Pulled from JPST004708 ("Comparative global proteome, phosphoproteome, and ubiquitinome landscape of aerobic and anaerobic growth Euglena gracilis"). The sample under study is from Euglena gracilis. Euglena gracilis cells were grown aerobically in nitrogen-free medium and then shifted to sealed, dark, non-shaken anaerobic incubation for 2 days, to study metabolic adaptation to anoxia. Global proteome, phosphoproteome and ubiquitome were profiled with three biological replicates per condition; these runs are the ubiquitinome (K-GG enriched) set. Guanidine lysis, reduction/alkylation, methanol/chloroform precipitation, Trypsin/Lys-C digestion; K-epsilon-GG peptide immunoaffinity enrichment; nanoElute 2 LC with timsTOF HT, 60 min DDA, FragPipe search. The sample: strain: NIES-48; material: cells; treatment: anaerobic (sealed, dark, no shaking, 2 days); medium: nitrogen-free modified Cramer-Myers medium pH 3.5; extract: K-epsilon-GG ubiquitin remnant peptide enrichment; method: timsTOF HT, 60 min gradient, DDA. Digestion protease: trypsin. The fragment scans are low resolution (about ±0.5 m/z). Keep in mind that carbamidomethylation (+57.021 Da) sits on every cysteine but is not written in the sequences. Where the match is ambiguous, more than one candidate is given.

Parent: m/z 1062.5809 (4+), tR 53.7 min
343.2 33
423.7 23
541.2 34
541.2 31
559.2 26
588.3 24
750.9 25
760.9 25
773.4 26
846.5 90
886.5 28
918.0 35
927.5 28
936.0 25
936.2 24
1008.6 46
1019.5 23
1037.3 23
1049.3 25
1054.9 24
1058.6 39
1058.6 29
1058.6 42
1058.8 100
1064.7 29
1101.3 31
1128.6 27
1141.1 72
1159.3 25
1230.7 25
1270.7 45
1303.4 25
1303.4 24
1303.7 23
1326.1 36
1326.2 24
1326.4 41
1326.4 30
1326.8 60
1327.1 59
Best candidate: TAVATDTILNQKGQGVICVYVAIGQKASSVSQIVTTLEKR
Match confidence: good
Runners-up: none
Monoisotopic mass: 4246.2995 Da; Cleavages seen: 9 of 39; From protein: ATP synthase subunit alpha, chloroplastic (atpA, P30392); Measured neutral mass: 4246.294 Da
Peak identities:
846.5 y7
423.7 y7++
588.3 y10++
1008.6 y19++
1159.3 y32+++
1230.7 y34+++
343.2 b4
559.2 b6
773.4 b8
886.5 b9
1128.6 b11
936.0 b18++
1049.3 y20-H2O++
541.2 b6-H2O
1326.1 y24++ or y37+++